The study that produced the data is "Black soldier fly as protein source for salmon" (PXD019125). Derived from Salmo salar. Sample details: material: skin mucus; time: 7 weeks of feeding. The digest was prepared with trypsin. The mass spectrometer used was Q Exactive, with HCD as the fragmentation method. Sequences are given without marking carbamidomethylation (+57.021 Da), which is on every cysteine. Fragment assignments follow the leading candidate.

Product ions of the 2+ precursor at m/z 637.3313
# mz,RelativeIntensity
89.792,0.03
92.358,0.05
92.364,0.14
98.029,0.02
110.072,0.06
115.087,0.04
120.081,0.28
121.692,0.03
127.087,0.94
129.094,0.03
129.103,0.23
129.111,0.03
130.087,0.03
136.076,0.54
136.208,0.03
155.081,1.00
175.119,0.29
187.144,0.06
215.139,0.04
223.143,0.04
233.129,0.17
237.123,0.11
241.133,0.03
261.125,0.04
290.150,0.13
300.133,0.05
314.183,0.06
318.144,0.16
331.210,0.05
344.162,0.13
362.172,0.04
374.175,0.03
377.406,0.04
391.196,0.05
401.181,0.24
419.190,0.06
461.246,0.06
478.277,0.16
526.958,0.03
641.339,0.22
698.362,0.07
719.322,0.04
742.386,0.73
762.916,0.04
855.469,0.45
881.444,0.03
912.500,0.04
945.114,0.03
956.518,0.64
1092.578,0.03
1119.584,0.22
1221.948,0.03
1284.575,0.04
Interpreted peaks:
  175.119 y1
  331.210 y3
  478.277 y4
  641.339 y5
  742.386 y6
  855.469 y7
  956.518 y8
  1119.584 y9
  155.081 b2
  318.144 b3
  419.190 b4
  314.183 y3-17
  461.246 y4-17
  300.133 b3-18
  401.181 b4-18
  127.087 a2
  290.150 a3
  391.196 a4
  187.144 internal TI-28
  215.139 internal TI
  233.129 internal PY-28
  261.125 internal PY
  344.162 internal PYT-18
  362.172 internal PYT
  120.081 immonium F
  136.076 immonium Y
Peptide: GPYTITYFGVR, very strong
Molecular formula: C61H88N14O16; Calculated monoisotopic mass: 1272.6503 Da; Share of listed intensity explained: 83%; Cleavages seen: 8 of 10; Species: Salmo salar